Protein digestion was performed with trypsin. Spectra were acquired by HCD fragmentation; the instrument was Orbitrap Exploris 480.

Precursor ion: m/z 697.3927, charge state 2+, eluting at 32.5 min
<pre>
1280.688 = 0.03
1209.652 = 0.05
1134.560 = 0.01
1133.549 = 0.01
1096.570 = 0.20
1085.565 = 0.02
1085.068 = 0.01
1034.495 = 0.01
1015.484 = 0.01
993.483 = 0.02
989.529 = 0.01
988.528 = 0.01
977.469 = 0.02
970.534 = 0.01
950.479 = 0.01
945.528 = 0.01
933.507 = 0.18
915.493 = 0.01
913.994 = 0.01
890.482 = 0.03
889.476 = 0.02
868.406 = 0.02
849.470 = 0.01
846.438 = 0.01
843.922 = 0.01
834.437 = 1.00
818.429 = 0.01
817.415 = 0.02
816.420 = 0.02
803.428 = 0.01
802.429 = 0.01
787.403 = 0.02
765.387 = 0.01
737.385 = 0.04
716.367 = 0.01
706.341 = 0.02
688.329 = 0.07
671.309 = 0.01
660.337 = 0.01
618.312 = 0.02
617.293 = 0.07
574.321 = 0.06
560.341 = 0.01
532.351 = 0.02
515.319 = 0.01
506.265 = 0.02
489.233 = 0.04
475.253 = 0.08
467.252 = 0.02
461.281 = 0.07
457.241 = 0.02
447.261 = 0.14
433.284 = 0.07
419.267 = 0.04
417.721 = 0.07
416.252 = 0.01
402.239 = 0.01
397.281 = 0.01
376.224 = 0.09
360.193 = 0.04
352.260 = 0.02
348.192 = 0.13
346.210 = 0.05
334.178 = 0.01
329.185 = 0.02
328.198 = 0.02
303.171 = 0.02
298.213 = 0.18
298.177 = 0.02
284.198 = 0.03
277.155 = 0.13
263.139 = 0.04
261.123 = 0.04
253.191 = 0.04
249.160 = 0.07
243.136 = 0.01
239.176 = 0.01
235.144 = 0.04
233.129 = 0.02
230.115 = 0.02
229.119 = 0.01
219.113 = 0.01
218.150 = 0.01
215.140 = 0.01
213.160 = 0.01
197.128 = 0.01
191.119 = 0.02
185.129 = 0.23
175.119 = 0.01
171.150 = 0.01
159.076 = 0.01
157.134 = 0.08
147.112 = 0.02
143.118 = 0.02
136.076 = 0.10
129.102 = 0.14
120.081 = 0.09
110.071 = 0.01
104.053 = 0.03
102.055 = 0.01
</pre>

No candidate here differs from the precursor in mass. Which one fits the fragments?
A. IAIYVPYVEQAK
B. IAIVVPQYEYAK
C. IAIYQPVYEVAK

IAIYVPYVEQAK, option A. Ion types: b and y; matched: 17 for A, 8 for B and 10 for C.

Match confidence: near certain
Fragment annotation:
- y1, 147.11
- y2, 218.15
- y3, 346.21
- y4, 475.25
- y5, 574.32
- y6, 737.39
- y7, 834.44
- y7++, 417.72
- y8, 933.51
- y8++, 467.25
- y9, 1096.57
- y10, 1209.65
- y11, 1280.69
- b2, 185.13
- b3, 298.21
- b4, 461.28
- b5, 560.34
- y1-H2O, 129.10
- y3-H2O, 328.20
- y3-NH3, 329.19
- y4-H2O, 457.24
- y6-H2O++, 360.19
- y7-H2O, 816.42
- y7-NH3, 817.42
- y8-H2O, 915.49
- a2, 157.13
- a4, 433.28
- a5, 532.35
- internal VP, 197.13
- internal VE, 229.12
- internal PY-CO, 233.13
- internal YV-CO, 235.14
- internal IY-CO, 249.16
- internal PY, 261.12
- internal YV, 263.14
- internal IY, 277.16
- internal AIY, 348.19
- internal IYV, 376.22
- internal AIYV, 447.26
- internal PYVE, 489.23
- internal PYVEQ, 617.29
- internal PYVEQA, 688.33
- Imm-E, 102.06
- Imm-Y, 136.08